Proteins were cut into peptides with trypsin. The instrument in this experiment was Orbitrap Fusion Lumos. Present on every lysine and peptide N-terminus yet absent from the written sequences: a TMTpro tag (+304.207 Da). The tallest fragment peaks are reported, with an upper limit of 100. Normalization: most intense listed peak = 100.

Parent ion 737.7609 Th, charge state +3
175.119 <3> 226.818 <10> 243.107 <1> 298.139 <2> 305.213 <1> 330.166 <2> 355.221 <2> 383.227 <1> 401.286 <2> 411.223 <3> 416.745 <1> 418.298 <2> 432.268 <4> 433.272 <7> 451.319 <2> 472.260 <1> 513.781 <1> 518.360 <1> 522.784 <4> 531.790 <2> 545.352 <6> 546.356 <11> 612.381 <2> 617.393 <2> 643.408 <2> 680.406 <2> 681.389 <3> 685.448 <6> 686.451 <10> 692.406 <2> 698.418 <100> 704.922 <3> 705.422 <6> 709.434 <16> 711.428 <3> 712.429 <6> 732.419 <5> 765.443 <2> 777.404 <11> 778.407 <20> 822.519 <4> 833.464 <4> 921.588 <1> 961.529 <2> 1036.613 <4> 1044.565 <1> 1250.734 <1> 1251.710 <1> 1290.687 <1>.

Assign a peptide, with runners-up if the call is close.
LQADTQTLDVLPPQVLR
Posterior probability: 99%

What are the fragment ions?
175.119 = y1+, 612.381 = y5+, 709.434 = y6+, 355.221 = y6++, 822.519 = y7+, 921.588 = y8+, 1036.613 = y9+, 1250.734 = y11+, 418.298 = b1+, 546.356 = b2+, 617.393 = b3+, 732.419 = b4+, 833.464 = b5+, 961.529 = b6+, 1290.687 = b9+, 692.406 = y6-NH3+, 681.389 = y12-NH3++, 1044.565 = b7-H2O+, 518.360 = a2+, 330.166 = internal-TLD, 305.213 = cleaved tag

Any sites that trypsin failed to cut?
No missed cleavages.

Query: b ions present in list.
b1, b2, b3, b4, b5, b6 and b9.

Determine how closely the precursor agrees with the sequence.
The computed m/z is 737.7605; the error is therefore +0.6 ppm.